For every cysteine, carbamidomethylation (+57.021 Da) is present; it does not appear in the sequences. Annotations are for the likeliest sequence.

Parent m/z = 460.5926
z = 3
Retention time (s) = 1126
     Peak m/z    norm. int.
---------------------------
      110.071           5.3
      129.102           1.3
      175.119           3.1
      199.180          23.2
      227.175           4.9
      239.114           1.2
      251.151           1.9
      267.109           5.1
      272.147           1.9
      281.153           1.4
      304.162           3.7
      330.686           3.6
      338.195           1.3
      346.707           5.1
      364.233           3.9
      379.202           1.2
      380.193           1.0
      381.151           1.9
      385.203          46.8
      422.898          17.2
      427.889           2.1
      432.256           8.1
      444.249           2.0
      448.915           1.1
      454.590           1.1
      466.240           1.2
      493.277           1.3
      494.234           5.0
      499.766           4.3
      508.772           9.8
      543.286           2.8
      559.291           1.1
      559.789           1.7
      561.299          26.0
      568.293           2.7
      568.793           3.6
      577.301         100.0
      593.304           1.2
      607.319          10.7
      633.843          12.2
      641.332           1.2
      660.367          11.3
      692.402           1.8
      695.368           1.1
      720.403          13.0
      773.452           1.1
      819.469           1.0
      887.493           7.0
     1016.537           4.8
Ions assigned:
175.12 → y1 +R
304.16 → y2 +E
432.26 → y3 +K
561.30 → y4 +E
281.15 → y4++
660.37 → y5 +V
330.69 → y5++
773.45 → y6 +I
887.49 → y7 +N
444.25 → y7++
1016.54 → y8 +E
508.77 → y8++
577.30 → y9++ +H
385.20 → y9+++
633.84 → y10++ +I
422.90 → y10+++
227.18 → b2 +II
364.23 → b3 +H
493.28 → b4 +E
607.32 → b5 +N
720.40 → b6 +I
819.47 → b7 +V
543.29 → y4-H2O
272.15 → y4-H2O++
499.77 → y8-H2O++
568.29 → y9-H2O++
568.79 → y9-NH3++
199.18 → a2
454.59 → parent-H2O+++
239.11 → int HE-CO
251.15 → int IH
267.11 → int HE
380.19 → int IHE
381.15 → int HEN
494.23 → int IHEN
110.07 → H immonium
Proposed peptides:
1. IIHENIVEKER	very high, 99%
Formula: C60H102N18O19
Calculated mass: 1378.7569 Da
Precursor error: -0.6 ppm
Intensity explained: 94%
Backbone bonds with an ion: 10 of 10

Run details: Recorded for this sample: run type: standard. The fragments were produced by HCD. The sample consists of synthetic peptides.